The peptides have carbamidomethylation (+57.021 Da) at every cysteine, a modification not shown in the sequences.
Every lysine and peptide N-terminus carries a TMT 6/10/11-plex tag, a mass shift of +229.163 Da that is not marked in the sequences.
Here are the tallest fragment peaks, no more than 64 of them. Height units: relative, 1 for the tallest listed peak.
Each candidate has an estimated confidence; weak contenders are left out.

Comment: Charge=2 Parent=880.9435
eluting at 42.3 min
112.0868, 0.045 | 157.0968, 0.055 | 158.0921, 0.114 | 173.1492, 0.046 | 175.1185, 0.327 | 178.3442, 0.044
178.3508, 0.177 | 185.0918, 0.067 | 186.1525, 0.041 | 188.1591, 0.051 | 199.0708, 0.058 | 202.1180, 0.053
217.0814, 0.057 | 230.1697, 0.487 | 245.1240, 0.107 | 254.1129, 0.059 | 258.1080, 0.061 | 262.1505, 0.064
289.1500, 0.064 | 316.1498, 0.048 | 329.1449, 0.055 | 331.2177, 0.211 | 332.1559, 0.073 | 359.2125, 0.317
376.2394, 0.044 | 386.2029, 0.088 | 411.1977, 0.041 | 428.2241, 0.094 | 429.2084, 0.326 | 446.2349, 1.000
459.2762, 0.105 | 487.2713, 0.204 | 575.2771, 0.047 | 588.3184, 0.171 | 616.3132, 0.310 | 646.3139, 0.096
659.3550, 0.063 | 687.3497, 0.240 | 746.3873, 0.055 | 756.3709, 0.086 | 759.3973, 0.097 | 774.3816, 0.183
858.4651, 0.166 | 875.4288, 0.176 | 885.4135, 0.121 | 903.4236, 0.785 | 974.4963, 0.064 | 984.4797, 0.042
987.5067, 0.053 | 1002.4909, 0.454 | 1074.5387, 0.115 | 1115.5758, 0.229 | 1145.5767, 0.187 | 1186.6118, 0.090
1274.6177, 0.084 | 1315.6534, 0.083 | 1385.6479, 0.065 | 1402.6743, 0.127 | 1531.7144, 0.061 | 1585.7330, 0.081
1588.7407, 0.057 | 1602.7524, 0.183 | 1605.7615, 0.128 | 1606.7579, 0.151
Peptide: EQEASEVLAEPSSR
Chance of being right: 0.99
Chemical formula: C70[13C]4H122N19[15N]O29 | Precursor error: -3.8 ppm | Bonds covered: 12 of 13 | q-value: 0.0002 | Source protein: Pleckstrin homology-like domain family B member 3 (PHLDB3, Q6NSJ2) | Position in protein: 34-47 | Residues whose order the peaks leave open: P11-S12
What each peak is:
- y(1), 175.1185
- y(2), 262.1505
- y(4), 446.2349
- y(5), 575.2771
- y(6), 646.3139
- y(7), 759.3973
- y(8), 858.4651
- y(9), 987.5067
- y(10), 1074.5387
- y(11), 1145.5767
- y(12), 1274.6177
- y(13), 1402.6743
- b(1), 359.2125
- b(2), 487.2713
- b(3), 616.3132
- b(4), 687.3497
- b(5), 774.3816
- b(6), 903.4236
- b(7), 1002.4909
- b(8), 1115.5758
- b(9), 1186.6118
- b(10), 1315.6534
- y(1)-NH3, 158.0921
- y(2)-NH3, 245.1240
- y(3)-NH3, 332.1559
- y(4)-H2O, 428.2241
- y(4)-NH3, 429.2084
- y(13)-NH3, 1385.6479
- b(5)-H2O, 756.3709
- b(6)-H2O, 885.4135
- b(7)-H2O, 984.4797
- a(1), 331.2177
- a(2), 459.2762
- a(3), 588.3184
- a(4), 659.3550
- a(5), 746.3873
- a(6), 875.4288
- a(7), 974.4963
- PS-CO internal, 157.0968
- PS internal, 185.0918
- SE-H2O internal, 199.0708
- SE internal, 217.0814
- QE internal, 258.1080
- SEV internal, 316.1498
- QEA internal, 329.1449
- imm R-NH3, 112.0868
- tag ion, 230.1697

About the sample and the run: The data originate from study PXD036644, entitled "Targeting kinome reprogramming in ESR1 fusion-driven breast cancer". The study covers Homo sapiens and Mus musculus. The digesting enzyme was trypsin. Tandem mass spectra were obtained on LTQ Orbitrap by means of HCD fragmentation.